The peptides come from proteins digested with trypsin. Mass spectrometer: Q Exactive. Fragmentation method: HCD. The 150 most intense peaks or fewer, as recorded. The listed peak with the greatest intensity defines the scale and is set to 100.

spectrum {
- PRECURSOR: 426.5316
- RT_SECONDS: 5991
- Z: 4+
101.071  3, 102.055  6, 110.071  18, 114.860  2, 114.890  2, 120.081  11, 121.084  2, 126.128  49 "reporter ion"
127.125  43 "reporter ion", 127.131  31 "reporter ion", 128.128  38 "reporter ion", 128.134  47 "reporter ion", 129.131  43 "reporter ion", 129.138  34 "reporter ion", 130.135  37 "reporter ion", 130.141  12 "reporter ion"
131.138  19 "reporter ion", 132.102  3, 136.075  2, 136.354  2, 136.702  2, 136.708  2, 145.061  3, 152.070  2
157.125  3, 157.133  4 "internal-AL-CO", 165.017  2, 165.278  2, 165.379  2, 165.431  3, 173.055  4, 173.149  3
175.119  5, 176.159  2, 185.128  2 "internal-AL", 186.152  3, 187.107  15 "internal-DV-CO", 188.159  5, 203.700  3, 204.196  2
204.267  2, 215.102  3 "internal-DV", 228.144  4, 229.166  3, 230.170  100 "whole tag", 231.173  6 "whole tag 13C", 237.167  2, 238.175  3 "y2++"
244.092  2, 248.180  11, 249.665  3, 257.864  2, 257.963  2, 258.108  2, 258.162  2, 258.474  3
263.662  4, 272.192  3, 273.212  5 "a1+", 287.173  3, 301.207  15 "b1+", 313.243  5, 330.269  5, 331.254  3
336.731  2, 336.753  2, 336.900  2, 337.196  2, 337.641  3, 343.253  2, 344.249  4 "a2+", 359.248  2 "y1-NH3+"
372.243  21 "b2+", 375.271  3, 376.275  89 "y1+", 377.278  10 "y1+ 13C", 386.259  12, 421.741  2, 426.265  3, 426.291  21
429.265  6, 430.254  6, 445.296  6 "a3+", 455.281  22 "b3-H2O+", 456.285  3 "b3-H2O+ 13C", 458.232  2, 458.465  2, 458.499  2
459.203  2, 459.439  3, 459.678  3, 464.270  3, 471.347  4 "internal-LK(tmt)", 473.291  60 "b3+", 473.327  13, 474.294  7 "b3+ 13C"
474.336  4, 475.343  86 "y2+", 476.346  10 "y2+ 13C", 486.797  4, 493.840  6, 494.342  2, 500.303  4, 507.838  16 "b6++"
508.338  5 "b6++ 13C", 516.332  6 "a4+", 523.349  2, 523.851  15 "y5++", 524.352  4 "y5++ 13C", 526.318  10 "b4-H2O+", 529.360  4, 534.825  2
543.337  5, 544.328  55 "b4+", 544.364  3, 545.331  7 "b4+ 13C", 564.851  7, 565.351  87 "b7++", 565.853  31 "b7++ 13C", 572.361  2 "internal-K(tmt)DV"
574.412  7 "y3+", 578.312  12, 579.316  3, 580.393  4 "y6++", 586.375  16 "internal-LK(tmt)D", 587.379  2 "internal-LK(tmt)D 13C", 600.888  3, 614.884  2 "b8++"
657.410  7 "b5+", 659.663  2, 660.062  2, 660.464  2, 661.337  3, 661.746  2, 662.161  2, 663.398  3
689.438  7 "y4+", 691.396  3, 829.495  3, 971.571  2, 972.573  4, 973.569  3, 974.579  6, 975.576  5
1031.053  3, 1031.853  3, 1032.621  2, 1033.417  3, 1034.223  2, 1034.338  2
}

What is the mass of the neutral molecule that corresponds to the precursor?
Multiplying (m/z − 1.00728) by 4 gives a neutral mass of 1702.097 Da.

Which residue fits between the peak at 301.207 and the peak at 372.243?
It works out to 71.036, which fits alanine (A) (residue mass 71.037).

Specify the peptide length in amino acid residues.
The peptide has 10 residues.

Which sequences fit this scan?
1. (tmt)-AATALK(tmt)DVVK(tmt)	99%